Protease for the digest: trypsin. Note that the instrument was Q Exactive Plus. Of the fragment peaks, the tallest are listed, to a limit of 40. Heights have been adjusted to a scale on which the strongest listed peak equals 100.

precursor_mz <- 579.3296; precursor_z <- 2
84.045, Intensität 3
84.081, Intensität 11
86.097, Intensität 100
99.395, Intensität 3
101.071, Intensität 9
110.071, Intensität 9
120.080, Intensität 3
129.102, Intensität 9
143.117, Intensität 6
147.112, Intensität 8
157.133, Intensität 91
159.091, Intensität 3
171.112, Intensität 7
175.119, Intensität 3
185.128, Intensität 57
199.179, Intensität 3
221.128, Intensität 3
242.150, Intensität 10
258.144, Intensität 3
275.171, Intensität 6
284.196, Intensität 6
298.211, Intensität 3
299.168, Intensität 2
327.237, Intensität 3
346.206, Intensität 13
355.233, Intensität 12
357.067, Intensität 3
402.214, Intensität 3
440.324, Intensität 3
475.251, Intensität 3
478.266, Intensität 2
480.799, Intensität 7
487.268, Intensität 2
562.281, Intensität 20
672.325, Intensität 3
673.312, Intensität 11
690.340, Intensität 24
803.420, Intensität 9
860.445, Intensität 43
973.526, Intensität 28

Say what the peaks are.
immonium E-H2O	84.045
immonium K-NH3	84.081
immonium L/I	86.097
immonium Q	101.071
y1-H2O	129.102
int LG-CO	143.117
y1	147.112
a2	157.133
int LG	171.112
b2	185.128
int IQ	242.150
y2-NH3	258.144
y2	275.171
int ILG	284.196
b3	298.211
int GIQ	299.168
a4	327.237
y3	346.206
b4	355.233
y7 2+	402.214
y4	475.251
y9-H2O 2+	478.266
y9 2+	487.268
y5	562.281
y6-H2O	672.325
y6-NH3	673.312
y6	690.340
y7	803.420
y8	860.445
y9	973.526

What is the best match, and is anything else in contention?
1. AILGIQSEAQK, 99%